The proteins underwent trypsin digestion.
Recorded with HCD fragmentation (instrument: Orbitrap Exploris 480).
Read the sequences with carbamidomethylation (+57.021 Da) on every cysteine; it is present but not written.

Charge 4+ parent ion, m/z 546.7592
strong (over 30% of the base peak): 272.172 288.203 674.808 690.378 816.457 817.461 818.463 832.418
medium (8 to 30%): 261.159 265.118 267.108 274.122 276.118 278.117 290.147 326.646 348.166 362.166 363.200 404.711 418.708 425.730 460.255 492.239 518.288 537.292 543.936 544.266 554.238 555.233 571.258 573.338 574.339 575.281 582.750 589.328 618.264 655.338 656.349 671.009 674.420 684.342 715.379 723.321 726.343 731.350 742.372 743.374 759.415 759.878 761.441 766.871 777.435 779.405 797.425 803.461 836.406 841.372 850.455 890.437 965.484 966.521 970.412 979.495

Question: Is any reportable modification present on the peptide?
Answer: No.

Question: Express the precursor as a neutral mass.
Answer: The m/z less the proton mass (1.00728), all multiplied by 4, is 2183.008 Da.

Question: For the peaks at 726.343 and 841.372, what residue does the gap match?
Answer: Gap 115.029: aspartate (D), residue mass 115.027.

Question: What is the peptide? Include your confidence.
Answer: CKHEPALLAGHEDSFETSR [high]

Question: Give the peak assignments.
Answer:
b4 2+: 278.117
b5 2+: 326.646
b6 2+: 362.166
y3: 363.200
b7 2+: 418.708
y4: 492.239
y15 3+: 543.936
y15 3+ isotope: 544.266
y9 2+: 554.238
b4: 555.233
y10 2+: 582.750
y11 2+: 618.264
y12 2+: 674.808
b6: 723.321
y6: 726.343
y13 2+: 731.350
y14 2+: 766.871
b7: 836.406
y7: 841.372
y8: 970.412